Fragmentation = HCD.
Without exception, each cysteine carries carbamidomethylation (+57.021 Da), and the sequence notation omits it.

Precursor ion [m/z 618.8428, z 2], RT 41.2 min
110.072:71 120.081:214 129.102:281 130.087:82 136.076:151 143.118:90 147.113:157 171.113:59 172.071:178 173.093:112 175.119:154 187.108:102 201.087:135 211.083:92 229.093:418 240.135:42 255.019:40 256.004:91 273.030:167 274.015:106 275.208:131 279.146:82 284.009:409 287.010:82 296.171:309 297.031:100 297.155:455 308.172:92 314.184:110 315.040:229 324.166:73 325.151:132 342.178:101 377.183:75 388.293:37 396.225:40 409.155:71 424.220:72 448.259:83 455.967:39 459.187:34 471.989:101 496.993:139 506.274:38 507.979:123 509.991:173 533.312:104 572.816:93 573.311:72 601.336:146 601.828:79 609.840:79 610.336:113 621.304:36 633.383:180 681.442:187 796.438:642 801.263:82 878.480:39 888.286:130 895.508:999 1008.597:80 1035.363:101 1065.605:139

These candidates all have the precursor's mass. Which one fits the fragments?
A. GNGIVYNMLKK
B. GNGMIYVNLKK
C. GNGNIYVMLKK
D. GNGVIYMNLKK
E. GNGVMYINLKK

The answer is A.

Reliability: 99%
Fragment matches: 129.10 [y1-H2O] | 130.09 [y1-NH3] | 136.08 [Imm-Y] | 143.12 [GI-CO internal] | 147.11 [y1] | 171.11 [GI internal] | 172.07 [b2] | 211.08 [b3-H2O] | 229.09 [b3] | 275.21 [y2] | 314.18 [a4] | 324.17 [b4-H2O] | 325.15 [b4-NH3] | 342.18 [b4] | 377.18 [VYN internal] | 388.29 [y3] | 409.16 [YNM internal] | 424.22 [b5-NH3] | 448.26 [y7 2+] | 533.31 [y9 2+] | 609.84 [precursor-H2O 2+] | 610.34 [precursor-NH3 2+] | 633.38 [y5] | 796.44 [y6] | 878.48 [y7-NH3] | 895.51 [y7] | 1008.60 [y8] | 1065.61 [y9]